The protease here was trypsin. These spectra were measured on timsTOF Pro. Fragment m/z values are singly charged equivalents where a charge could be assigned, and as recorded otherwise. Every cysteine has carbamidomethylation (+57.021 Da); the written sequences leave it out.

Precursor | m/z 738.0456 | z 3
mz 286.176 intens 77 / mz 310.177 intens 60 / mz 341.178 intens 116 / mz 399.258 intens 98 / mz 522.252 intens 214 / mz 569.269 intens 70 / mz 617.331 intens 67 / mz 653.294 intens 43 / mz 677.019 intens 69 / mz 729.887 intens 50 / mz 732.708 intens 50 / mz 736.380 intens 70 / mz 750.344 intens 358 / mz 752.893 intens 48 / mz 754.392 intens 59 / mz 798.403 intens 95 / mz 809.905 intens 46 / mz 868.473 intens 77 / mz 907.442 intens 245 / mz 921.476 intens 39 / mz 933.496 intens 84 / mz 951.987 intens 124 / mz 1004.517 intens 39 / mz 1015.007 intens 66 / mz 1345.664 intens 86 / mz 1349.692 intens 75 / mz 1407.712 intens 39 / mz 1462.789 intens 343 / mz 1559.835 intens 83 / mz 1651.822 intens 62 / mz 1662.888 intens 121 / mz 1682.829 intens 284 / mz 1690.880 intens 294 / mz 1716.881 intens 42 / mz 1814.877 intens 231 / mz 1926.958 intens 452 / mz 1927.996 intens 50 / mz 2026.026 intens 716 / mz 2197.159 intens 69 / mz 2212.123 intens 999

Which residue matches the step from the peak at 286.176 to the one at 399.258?
The observed gap, 113.082, agrees with the residue mass of leucine or isoleucine (L/I), 113.084.

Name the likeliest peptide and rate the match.
SVVLMSHLGRPDGIPMPDKY
Estimated probability: 0.99

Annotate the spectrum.
* 286.176 = b3
* 310.177 = y2
* 399.258 = b4
* 522.252 = y4
* 617.331 = b6
* 653.294 = y5
* 729.887 = y13^2
* 736.380 = b7-H2O
* 750.344 = y6
* 754.392 = b7
* 798.403 = y14^2
* 907.442 = y16^2
* 951.987 = b18^2
* 1004.517 = y18-H2O^2
* 1345.664 = y12
* 1349.692 = b13
* 1462.789 = b14
* 1559.835 = b15
* 1662.888 = a16
* 1682.829 = y15
* 1690.880 = b16
* 1926.958 = y17
* 2026.026 = y18
* 2212.123 = parent

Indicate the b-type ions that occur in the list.
b3, b4, b6, b7, b13, b14, b15, b16 and b18.

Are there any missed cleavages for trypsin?
Yes; the enzyme missed 1, after K19.

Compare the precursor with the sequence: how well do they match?
The calculated m/z comes out at 738.0466, for an error of -1.4 ppm.

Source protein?
Phosphoglycerate kinase 2 (Pgk2, P09041), residues 57 to 76.